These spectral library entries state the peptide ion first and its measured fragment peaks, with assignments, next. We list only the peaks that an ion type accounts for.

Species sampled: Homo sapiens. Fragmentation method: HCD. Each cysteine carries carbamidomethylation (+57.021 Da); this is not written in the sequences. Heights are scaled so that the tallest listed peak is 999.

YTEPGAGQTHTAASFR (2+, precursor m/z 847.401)
[
136.075   104 = Imm-Y
237.122   94 = a2
247.108   255 = b2-18
376.152   64 = b3-18
409.217   76 = y3
480.261   57 = y4
551.289   71 = y5
642.314   73 = y13-17^2+
650.824   999 = y13^2+
652.339   132 = y6
706.333   225 = y14-18^2+
789.402   207 = y7
890.439   259 = y8
1075.526   210 = y10
1203.571   60 = y12
1300.647   395 = y13
]
Confidence: very high, 99%

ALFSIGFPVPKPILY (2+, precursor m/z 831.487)
[
120.081   413 = Imm-F
136.076   97 = Imm-Y
157.133   176 = a2
183.149   95 = int(PI-28)
185.128   311 = b2
211.144   180 = int(PI)
226.154   761 = int(PK)
295.165   154 = y2
324.227   150 = int(PIL)
332.196   147 = b3
401.217   470 = b4-18
419.228   145 = b4
436.292   130 = int(PKPI)
505.302   509 = y4
514.301   121 = b5-18
549.374   300 = int(PKPIL)
571.321   230 = b6-18
632.409   117 = int(PVPKPI)
718.393   80 = b7-18
730.448   999 = y6
736.400   106 = b7
926.569   723 = y8
1073.635   170 = y9
1130.658   470 = y10
1330.779   96 = y12
]
Confidence: very high, 99%

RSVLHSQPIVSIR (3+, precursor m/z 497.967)
[
110.073   252 = Imm-H
175.121   85 = y1
183.151   87 = int(PI-28)
211.146   50 = int(PI)
297.182   259 = b5^2+
331.693   139 = b6-18^2+
340.700   211 = b6^2+
342.727   154 = y6^2+
375.238   72 = y3
395.723   263 = b7-18^2+
404.729   199 = b7^2+
428.303   85 = a4
453.256   35 = b8^2+
456.297   396 = b4
474.308   251 = y4
491.964   149 = precursor-18^3+
509.802   34 = b9^2+
565.363   50 = a5
587.392   115 = y5
593.357   166 = b5
662.380   75 = b6-18
680.394   85 = b6
684.447   999 = y6
780.458   53 = a7
795.479   49 = y7-17
808.451   112 = b7
812.506   86 = y7
899.539   122 = y8
]
Confidence: very high, 99%